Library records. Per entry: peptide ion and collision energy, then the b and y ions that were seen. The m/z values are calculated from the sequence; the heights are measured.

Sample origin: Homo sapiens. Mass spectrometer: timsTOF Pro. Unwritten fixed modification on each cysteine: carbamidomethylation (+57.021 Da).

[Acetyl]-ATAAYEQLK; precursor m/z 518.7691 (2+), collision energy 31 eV
[286.1397, 64] (b3), [357.1768, 47] (b4)
[517.2980, 36] (y4), [680.3614, 84] (y5)
[751.3985, 100] (y6), [822.4356, 46] (y7)
[890.4254, 57] (b8), [923.4833, 54] (y8)

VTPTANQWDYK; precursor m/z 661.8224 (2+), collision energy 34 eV
[310.1761, 85] (y2), [425.2031, 100] (y3)
[611.2824, 89] (y4), [739.3409, 52] (y5)
[853.3839, 81] (y6), [924.4210, 56] (y7)
[1025.4686, 15] (y8), [1122.5215, 50] (y9)

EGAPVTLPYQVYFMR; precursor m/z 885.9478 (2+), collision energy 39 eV
[355.1612, 50] (b4), [453.2278, 67] (y3)
[454.2296, 61] (b5), [555.2773, 99] (b6)
[616.2912, 37] (y4), [668.3614, 66] (b7)
[715.3596, 19] (y5), [765.4141, 82] (b8)
[843.4182, 35] (y6), [1006.4815, 30] (y7)
[1103.5343, 100] (y8), [1216.6183, 41] (y9)
[1317.6660, 5] (y10), [1318.6677, 5] (b12)
[1513.7872, 27] (y12)

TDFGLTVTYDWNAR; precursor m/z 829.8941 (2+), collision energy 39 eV
[364.1503, 42] (b3), [421.1718, 54] (b4)
[534.2559, 30] (b5), [546.2783, 55] (y4)
[635.3035, 55] (b6), [661.3052, 36] (y5)
[734.3719, 33] (b7), [824.3686, 29] (y6)
[835.4196, 9] (b8), [925.4163, 69] (y7)
[1024.4846, 51] (y8), [1125.5323, 100] (y9)
[1295.6378, 20] (y11)

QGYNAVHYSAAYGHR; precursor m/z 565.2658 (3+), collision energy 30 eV
[369.1993, 52] (y3), [531.2492, 66] (y9(2+))
[532.2626, 96] (y4), [580.7834, 63] (y10(2+))
[603.2997, 72] (y5), [616.3020, 69] (y11(2+))
[633.2991, 64] (b6), [673.3234, 83] (y12(2+))
[674.3369, 54] (y6), [761.3689, 100] (y7)
[783.3658, 61] (y14(2+)), [924.4323, 73] (y8)
[1061.4912, 47] (y9)

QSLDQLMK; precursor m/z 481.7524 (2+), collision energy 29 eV
[444.2089, 100] (b4), [519.2960, 96] (y4)
[634.3229, 71] (y5), [747.4069, 44] (y6)
[834.4390, 61] (y7)

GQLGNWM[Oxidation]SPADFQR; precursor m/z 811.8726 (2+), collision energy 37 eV
[299.1714, 88] (b3), [450.2459, 30] (y3)
[656.3151, 54] (b6), [733.3628, 61] (y6)
[803.3505, 74] (b7), [820.3948, 63] (y7)
[890.3825, 65] (b8), [967.4302, 100] (y8)
[1058.4724, 76] (b10), [1153.5095, 69] (y9)
[1267.5525, 34] (y10), [1324.5739, 39] (y11)

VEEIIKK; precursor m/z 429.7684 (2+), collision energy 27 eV
[229.1183, 54] (b2), [275.2078, 70] (y2)
[358.1609, 61] (b3), [388.2918, 46] (y3)
[501.3759, 57] (y4), [584.3290, 29] (b5)
[630.4185, 89] (y5), [759.4611, 100] (y6)

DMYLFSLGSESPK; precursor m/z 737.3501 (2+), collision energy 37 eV
[247.0747, 55] (b2), [410.1380, 57] (b3)
[523.2221, 55] (b4), [547.2722, 37] (y5)
[604.2937, 60] (y6), [670.2905, 66] (b5)
[717.3777, 62] (y7), [804.4098, 68] (y8)
[951.4782, 100] (y9), [1014.4601, 22] (b9)
[1064.5623, 13] (y10), [1227.6256, 42] (y11)

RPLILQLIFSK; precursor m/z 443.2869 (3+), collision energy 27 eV
[361.2396, 63] (b6(2+)), [367.2452, 65] (b3)
[381.2133, 54] (y3), [480.3293, 100] (b4)
[494.2973, 81] (y4), [593.4133, 54] (b5)
[607.3813, 88] (y5), [721.4719, 56] (b6)
[735.4399, 88] (y6), [834.5560, 36] (b7)
[848.5240, 45] (y7)

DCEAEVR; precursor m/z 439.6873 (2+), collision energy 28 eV
[274.1874, 40] (y2), [276.0649, 50] (b2)
[403.2299, 31] (y3), [474.2671, 100] (y4)
[603.3097, 91] (y5), [763.3403, 38] (y6)

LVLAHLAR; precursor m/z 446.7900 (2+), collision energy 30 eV
[213.1598, 10] (b2), [246.1561, 54] (y2)
[326.2438, 25] (b3), [359.2401, 18] (y3)
[496.2990, 53] (y4), [534.3398, 28] (b5)
[567.3362, 20] (y5), [680.4202, 100] (y6)
[779.4886, 21] (y7)